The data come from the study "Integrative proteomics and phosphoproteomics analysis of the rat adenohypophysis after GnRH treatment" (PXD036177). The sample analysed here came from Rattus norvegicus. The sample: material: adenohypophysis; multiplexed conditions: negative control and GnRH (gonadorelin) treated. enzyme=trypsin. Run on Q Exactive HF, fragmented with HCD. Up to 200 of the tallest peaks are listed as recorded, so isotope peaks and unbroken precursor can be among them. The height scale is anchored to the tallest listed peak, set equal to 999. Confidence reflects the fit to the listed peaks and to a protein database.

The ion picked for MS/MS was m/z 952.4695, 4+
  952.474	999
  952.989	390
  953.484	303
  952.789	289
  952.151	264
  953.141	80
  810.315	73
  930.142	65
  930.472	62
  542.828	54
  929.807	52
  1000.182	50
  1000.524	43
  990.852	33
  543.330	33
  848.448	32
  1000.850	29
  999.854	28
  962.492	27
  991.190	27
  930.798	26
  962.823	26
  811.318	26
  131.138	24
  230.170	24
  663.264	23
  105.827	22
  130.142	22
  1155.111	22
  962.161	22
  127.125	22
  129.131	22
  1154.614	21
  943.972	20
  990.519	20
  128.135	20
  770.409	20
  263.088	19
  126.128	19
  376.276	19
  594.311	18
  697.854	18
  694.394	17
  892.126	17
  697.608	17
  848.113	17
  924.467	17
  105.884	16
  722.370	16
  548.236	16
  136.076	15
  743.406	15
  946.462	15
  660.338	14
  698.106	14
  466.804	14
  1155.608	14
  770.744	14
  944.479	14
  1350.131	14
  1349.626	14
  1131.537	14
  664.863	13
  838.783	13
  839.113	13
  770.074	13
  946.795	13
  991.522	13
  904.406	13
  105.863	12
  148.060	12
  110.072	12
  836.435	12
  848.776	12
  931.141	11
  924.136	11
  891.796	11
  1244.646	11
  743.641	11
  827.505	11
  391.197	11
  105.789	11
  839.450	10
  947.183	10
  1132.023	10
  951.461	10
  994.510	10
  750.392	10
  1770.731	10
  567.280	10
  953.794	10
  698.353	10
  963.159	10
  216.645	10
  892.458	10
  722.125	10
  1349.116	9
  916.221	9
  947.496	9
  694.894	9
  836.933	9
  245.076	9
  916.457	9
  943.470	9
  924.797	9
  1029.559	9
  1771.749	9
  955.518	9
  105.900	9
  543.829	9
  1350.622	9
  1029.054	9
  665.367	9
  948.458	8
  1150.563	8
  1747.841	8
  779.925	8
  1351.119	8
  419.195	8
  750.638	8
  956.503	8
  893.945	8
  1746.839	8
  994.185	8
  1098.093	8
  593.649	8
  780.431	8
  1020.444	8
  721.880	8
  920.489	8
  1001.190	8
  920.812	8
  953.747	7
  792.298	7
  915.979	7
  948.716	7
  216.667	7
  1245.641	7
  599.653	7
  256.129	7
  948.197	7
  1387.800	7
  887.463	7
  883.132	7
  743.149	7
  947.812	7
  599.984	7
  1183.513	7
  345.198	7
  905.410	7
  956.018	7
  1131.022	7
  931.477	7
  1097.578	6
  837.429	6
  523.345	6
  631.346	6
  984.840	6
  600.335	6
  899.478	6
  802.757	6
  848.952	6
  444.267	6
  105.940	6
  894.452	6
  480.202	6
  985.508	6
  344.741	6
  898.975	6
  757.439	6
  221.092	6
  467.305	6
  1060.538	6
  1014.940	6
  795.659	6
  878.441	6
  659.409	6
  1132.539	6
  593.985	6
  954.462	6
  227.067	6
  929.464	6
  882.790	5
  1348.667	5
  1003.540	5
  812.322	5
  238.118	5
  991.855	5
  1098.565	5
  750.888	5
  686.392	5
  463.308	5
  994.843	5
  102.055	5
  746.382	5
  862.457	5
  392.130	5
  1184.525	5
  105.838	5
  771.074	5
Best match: (+229.16)-TK(+229.16)PFPWGDGNHTLFHNPHMNPLPTGYEDE, probability 99%
Mods: a TMT 6/10/11-plex tag on the N-terminus and a TMT 6/10/11-plex tag on K2
Elemental formula: C168[13C]8H250N42[15N]2O49S
Monoisotopic mass: 3805.8353 Da
Error: +3.6 ppm
Matched intensity: 25%
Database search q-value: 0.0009
Protein: Cytochrome c oxidase subunit 6A1, mitochondrial (Cox6a1, P10818)
Protein positions: 83-111
Order taken from the database: T1-K2, P3-F4, P5-D8, G9-N10, P17-H18, P23-Y26
Identified fragments: 102.06 imm(E), 110.07 imm(H), 126.13 reporter ion, 127.13 reporter ion, 128.14 reporter ion, 129.13 reporter ion, 130.14 reporter ion, 131.14 reporter ion, 136.08 imm(Y), 148.06 y1, 230.17 cleaved tag, 238.12 internal PTG-H2O, 245.08 y2-H2O, 256.13 internal PTG, 263.09 y2, 344.74 b2²⁺, 392.13 y3, 419.20 internal PTGY, 466.80 b4²⁺, 467.31 b4²⁺+i, 480.20 internal NPHM, 548.24 internal PTGYE, 599.65 b12³⁺, 599.98 b12³⁺+i, 663.26 internal PTGYED, 694.39 b8²⁺, 694.89 b8²⁺+i, 770.07 b16³⁺, 770.41 b16³⁺+i, 770.74 b16³⁺+2i, 771.07 b16³⁺+3i, 779.93 b10²⁺, 780.43 b10²⁺+i, 792.30 y7-H2O, 810.32 y7, 811.32 y7+i, 812.32 y7+2i, 848.11 b18³⁺, 848.45 b11²⁺, 848.95 b11²⁺+i, 891.80 b19³⁺, 892.13 b19³⁺+i, 892.46 b19³⁺+2i, 898.98 b12²⁺, 899.48 b12²⁺+i, 929.81 b20³⁺, 930.14 b20³⁺+i, 930.47 b20³⁺+2i, 930.80 b20³⁺+3i, 955.52 b13²⁺, 956.02 b13²⁺+i, 962.16 b21³⁺, 962.49 b21³⁺+i, 962.82 b21³⁺+2i, 963.16 b21³⁺+3i, 999.85 b22³⁺, 1000.18 b22³⁺+i, 1000.52 b22³⁺+2i, 1000.85 b22³⁺+3i, 1020.44 y9, 1029.05 b14²⁺, 1029.56 b14²⁺+i, 1097.58 b15²⁺, 1154.61 b16²⁺, 1155.11 b16²⁺+i, 1155.61 b16²⁺+2i, 1387.80 b8